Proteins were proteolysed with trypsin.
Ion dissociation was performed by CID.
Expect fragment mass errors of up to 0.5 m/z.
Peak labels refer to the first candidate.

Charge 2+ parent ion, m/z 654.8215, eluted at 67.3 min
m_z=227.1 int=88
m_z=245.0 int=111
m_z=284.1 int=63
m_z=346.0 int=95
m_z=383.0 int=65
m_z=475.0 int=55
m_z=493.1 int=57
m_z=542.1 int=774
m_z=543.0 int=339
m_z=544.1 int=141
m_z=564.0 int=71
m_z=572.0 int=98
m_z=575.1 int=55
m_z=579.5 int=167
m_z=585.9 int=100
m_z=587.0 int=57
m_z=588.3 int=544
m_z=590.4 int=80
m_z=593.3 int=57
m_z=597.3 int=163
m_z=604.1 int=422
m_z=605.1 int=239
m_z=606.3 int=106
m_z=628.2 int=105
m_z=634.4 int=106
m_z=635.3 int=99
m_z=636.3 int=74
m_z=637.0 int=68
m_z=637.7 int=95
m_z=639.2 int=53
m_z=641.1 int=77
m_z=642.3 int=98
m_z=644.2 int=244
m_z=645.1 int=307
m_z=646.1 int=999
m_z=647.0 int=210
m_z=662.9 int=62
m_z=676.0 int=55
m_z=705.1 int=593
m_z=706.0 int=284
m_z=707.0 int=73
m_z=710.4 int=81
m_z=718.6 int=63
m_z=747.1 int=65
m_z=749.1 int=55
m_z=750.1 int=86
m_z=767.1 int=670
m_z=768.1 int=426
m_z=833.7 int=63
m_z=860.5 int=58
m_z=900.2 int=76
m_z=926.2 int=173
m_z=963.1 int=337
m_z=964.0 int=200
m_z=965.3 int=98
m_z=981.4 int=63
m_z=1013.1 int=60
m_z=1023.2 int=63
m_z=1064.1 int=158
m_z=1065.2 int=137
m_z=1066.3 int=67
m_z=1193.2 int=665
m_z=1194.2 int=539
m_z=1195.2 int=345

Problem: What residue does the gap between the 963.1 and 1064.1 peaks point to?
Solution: Observed 101.0, residue mass 101.0, matched to threonine (T).

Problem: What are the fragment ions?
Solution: y2 at 245.0 | y3 at 346.0 | y5 at 542.1 | y6 at 705.1 | y8 at 981.4 | b4 at 475.0 | b5 at 604.1 | b6 at 767.1 | b8 at 963.1 | b9 at 1064.1 | b10 at 1193.2 | b5-H2O at 585.9 | b6-H2O at 749.1 | y5 isotope at 543.0 | y6 isotope at 706.0 | b6 isotope at 768.1 | b8 isotope at 964.0 | b10 isotope at 1194.2

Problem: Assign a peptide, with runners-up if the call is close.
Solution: EVVFEYPVTEP
Confidence: high, 99%

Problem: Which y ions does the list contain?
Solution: y2, y3, y5, y6 and y8.

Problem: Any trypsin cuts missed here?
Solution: None were missed.

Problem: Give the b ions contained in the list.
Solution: b4, b5, b6, b8, b9 and b10.

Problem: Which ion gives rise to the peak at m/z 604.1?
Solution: At m/z 604.1: b5, corresponding to the first 5 residues (EVVFE), charge 1+.